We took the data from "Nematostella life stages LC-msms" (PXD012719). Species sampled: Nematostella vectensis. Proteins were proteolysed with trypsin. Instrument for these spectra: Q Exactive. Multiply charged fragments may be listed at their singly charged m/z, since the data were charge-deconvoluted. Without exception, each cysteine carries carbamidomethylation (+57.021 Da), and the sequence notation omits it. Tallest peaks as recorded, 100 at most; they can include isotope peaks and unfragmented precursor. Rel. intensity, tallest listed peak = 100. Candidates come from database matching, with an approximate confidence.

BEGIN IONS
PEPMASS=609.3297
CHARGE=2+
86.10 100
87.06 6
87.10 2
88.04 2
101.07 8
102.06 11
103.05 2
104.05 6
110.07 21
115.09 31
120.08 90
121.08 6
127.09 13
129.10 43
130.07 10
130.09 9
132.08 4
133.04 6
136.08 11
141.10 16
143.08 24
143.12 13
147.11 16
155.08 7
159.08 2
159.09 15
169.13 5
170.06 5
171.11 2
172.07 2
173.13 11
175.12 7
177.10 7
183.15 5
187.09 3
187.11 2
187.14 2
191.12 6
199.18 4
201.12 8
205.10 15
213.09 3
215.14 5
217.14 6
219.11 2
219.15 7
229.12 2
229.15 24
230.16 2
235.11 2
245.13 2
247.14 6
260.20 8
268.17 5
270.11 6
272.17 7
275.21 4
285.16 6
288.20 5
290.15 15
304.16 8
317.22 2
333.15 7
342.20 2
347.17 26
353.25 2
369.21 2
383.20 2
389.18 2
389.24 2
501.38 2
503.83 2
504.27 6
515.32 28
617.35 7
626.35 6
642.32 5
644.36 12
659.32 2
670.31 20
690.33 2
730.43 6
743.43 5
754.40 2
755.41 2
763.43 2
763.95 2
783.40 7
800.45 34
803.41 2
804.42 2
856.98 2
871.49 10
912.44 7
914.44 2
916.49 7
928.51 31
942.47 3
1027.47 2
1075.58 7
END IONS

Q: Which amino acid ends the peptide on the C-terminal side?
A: K, lysine.

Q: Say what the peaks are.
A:
147.11 y1 +K
260.20 y2 +L
317.22 y3 +G
515.32 y5 +PT
644.36 y6 +E
743.43 y7 +V
800.45 y8 +G
871.49 y9 +A
928.51 y10 +G
1075.58 y11 +F
143.08 b1 +[+43.0058]-V
290.15 b2 +F
347.17 b3 +G
129.10 y1-H2O
130.09 y1-NH3
626.35 y6-H2O
115.09 a1
143.12 GL-CO internal
159.08 TG internal
171.11 GL internal
177.10 FG-CO internal
201.12 VE-CO internal
205.10 FG internal
229.12 VE internal
285.16 GAGV internal
333.15 FGAG internal
369.21 PTGL internal
383.20 GVEP internal
86.10 Imm-L/I
102.06 Imm-E
120.08 Imm-F
87.10 Imm-L/I M+1
121.08 Imm-F M+1

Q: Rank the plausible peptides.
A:
1. [+43.0058]-VFGAGVEPTGLK (90%)

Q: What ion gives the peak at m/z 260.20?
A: Peak at m/z 260.20, assigned y2: the last 2 residues (LK), charge 1+.